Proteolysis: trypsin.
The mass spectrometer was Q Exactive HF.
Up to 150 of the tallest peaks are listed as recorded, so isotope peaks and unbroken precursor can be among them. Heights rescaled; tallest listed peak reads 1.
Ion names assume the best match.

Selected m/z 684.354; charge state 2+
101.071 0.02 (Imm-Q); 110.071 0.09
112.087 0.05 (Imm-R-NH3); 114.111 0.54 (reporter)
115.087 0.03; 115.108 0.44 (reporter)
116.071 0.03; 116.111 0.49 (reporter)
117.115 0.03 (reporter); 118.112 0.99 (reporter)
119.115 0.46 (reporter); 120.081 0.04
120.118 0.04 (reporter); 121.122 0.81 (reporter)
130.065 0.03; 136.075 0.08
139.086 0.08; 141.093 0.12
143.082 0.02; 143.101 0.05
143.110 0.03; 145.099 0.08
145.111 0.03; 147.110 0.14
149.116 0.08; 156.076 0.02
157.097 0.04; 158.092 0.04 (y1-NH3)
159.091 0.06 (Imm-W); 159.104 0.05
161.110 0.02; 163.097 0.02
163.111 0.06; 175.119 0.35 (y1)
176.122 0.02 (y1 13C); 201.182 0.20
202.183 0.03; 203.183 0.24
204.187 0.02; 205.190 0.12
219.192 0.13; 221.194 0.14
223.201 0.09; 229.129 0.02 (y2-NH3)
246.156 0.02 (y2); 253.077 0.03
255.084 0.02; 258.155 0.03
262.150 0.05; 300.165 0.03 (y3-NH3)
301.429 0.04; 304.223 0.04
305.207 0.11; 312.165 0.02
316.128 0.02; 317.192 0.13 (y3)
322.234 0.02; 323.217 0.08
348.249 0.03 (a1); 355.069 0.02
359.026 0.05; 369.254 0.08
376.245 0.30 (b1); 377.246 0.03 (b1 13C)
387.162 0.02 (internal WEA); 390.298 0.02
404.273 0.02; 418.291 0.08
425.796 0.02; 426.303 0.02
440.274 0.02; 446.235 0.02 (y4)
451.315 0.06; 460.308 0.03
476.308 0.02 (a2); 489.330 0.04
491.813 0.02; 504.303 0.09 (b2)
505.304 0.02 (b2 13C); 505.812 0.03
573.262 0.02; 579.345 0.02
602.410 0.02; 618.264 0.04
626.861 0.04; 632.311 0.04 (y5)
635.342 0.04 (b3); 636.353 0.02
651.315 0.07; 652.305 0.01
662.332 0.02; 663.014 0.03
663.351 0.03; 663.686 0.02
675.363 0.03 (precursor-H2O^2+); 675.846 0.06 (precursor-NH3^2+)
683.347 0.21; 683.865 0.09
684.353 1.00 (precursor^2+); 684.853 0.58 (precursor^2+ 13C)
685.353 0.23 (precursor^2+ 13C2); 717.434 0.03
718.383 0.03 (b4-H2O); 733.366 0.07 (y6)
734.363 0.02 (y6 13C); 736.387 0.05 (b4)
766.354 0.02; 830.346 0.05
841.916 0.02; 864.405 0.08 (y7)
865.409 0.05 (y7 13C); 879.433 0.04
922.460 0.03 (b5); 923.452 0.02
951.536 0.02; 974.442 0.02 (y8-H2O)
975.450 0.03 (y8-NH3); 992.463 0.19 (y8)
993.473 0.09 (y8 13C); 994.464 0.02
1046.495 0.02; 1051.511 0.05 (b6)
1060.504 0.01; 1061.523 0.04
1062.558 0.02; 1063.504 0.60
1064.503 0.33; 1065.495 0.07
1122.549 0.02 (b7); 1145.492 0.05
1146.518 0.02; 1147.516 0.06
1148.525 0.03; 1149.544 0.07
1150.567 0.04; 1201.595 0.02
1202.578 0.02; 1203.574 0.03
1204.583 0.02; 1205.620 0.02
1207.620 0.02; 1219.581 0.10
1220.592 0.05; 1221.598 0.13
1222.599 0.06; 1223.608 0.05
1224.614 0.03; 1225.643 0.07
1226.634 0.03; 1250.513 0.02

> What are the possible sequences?
(itraq8)-AQMTWEAAR (high)

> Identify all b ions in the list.
b1, b2, b3, b4, b5, b6 and b7.

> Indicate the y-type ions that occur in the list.
y1, y2, y3, y4, y5, y6, y7 and y8.